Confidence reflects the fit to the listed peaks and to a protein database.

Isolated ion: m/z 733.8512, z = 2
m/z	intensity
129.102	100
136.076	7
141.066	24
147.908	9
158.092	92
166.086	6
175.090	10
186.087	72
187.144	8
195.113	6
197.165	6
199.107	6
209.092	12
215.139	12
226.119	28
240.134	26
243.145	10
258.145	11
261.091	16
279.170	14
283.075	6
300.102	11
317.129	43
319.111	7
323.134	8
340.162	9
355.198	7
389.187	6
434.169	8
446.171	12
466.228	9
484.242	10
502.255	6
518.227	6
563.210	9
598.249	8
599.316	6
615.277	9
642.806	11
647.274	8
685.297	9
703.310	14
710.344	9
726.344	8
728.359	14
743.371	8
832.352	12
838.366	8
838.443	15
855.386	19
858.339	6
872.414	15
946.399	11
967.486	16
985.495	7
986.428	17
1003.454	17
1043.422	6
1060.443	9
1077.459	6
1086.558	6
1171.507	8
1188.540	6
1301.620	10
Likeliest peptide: NAMEKEENNKLF
Confidence: firm, 99%
Mods: none
Formula: C62H99N17O22S
Calculated mass: 1465.6871 Da
Bonds covered: 9 of 11
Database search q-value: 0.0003
Source protein: FACT complex subunit SSRP1-A (hmg-4, P41848)
Location: 406-417
Order not shown by the fragments: N1-A2, K5-E6
What each peak is: 158.092 a2 | 186.087 b2 | 317.129 b3 | 703.310 b6 | 279.170 y2 | 446.171 b4 | 832.352 b7 | 300.102 b3-NH3 | 642.806 b11-NH3²⁺ | 946.399 b8 | 1301.620 b11 | 685.297 b6-H2O | 1060.443 b9 | 1171.507 b10-NH3 | 1188.540 b10 | 166.086 y1 | 1043.422 b9-NH3 | 518.227 internal-MEKE | 389.187 internal-MEK

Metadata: This one is from Caenorhabditis elegans. The sample: strain: syp-4::ha(ie29); gfp::cosa-1(meIs8); genotype: HA-tagged SYP-4, GFP-tagged COSA-1; material: meiotic nuclei from germline; time: young adult (48 hours after L1); medium: peptone-enriched nematode growth medium with E. coli OP50; treatment: bait: anti-HA antibody (SYP-4::HA); extract: anti-HA immunoprecipitation, in-gel digestion. The proteins were cleaved with chymotrypsin.